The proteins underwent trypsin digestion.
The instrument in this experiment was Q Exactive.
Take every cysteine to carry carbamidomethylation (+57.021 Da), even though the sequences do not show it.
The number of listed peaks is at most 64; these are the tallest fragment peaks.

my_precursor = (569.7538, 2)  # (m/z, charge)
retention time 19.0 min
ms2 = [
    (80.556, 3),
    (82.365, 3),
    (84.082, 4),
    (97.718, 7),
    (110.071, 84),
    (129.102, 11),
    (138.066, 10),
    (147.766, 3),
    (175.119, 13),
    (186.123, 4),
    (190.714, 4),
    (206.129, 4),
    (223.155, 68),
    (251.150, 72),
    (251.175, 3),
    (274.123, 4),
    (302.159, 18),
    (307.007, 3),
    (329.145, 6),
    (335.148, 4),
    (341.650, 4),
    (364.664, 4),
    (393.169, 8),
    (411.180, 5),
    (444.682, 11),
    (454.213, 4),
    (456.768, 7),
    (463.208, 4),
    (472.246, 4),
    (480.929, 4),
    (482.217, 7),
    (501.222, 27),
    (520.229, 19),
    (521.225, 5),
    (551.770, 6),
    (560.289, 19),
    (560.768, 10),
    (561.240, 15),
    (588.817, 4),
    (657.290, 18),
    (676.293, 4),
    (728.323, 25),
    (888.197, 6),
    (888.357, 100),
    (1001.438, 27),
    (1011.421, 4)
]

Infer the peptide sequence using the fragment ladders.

Neutral precursor mass: 1137.493 Da, from m/z 569.7538 at charge 2+.

y ions in order from the C-terminus, measured from water plus a proton (19.018):
y1 175.119: +156.101 = R
y2 335.148: +160.029 = C(+57.02)
y3 463.208: +128.060 = Q
y4 520.229: +57.021 = G
y5 657.290: +137.061 = H
y6 728.323: +71.033 = A
y7 888.357: +160.034 = C(+57.02)
y8 1001.438: +113.081 = L/I
Difference between MH+ and the last y ion: 137.06 = H

b ions read from the N-terminal end; the starting point is a proton (1.007):
b2 251.150: +250.143 = a gap that could be H + L/I
b3 411.180: +160.030 = C(+57.02)
b4 482.217: +71.037 = A
b6 676.293: +194.076 = a gap that could be G + H
From: last b ion; to: whole peptide (MH+ - H2O); difference: 444.20 = unidentified residues

The peptide in the match is HLCAHGQCR, at 1137.492 Da by calculation. Telling L from I takes more than these masses.

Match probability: 0.99
Fragment matches: immonium H at 110.071, y1 at 175.119, a2 at 223.155, b2 at 251.150, internal LC at 274.123, y5²⁺ at 329.145, y2 at 335.148, y6²⁺ at 364.664, b3-H2O at 393.169, b3 at 411.180, y7²⁺ at 444.682, y3 at 463.208, b4 at 482.217, y8²⁺ at 501.222, y4 at 520.229, precursor-NH3²⁺ at 561.240, y5 at 657.290, b6 at 676.293, y6 at 728.323, y7 at 888.357, y8 at 1001.438